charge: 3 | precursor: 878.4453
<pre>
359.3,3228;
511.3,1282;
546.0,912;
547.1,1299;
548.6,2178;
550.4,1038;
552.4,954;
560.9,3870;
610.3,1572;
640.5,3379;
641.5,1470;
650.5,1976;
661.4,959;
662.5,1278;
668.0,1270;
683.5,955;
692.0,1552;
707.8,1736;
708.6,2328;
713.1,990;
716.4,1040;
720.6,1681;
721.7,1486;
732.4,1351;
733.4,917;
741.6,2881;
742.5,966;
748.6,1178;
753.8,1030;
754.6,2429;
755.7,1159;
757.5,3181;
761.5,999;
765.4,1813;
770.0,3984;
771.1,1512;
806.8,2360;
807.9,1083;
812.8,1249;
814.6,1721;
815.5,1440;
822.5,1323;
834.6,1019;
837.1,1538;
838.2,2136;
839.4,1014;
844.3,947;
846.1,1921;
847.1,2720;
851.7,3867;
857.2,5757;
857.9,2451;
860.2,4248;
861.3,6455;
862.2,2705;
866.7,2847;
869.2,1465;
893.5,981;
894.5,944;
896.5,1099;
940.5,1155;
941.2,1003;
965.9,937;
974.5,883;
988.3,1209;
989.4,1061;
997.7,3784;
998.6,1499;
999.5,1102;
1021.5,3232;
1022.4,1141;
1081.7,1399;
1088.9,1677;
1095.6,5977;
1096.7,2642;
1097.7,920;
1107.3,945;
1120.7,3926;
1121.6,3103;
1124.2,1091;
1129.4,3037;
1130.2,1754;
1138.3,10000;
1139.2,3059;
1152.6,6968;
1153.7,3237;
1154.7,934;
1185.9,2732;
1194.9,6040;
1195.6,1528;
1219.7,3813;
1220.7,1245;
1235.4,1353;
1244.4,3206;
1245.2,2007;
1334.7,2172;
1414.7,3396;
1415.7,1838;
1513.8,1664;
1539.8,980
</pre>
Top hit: GLLHESQGAQVVDM[Oxidation]GPDENPAIIVK
Conf.: 0.99
Elemental formula: C113H185N31O39S
Share of listed intensity explained: 52%
Cleavages seen: 18 of 24
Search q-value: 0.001
Order taken from the database: G1-H4, S6-Q7, D17-E18, P20-A21
Ion assignments: y3 359.3, y6 640.5, y7 754.6, y9 998.6, y10 1095.6, y11 1152.6, y12++ 650.5, y13 1414.7, y13++ 707.8, y14 1513.8, y14++ 757.5, y21++ 1107.3, b5 550.4, b7 765.4, b8 822.5, b9 893.5, b10 1021.5, b10++ 511.3, b11 1120.7, b11++ 560.9, b12 1219.7, b12++ 610.3, b13 1334.7, b13++ 668.0, b14++ 741.6, b15++ 770.0, b18++ 940.5, b19++ 997.7, b21++ 1081.7, b22++ 1138.3, b23++ 1194.9, b24++ 1244.4, y6 M+1 641.5, y7 M+1 755.7, y9 M+1 999.5, b10 M+1 1022.4, y10 M+1 1096.7, b11 M+1 1121.6, y11 M+1 1153.7, b12 M+1 1220.7, y13 M+1 1415.7

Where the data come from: The proteins underwent trypsin digestion. Instrument = LTQ Orbitrap Velos; fragmentation = CID. Expect fragment mass errors of up to 0.5 m/z.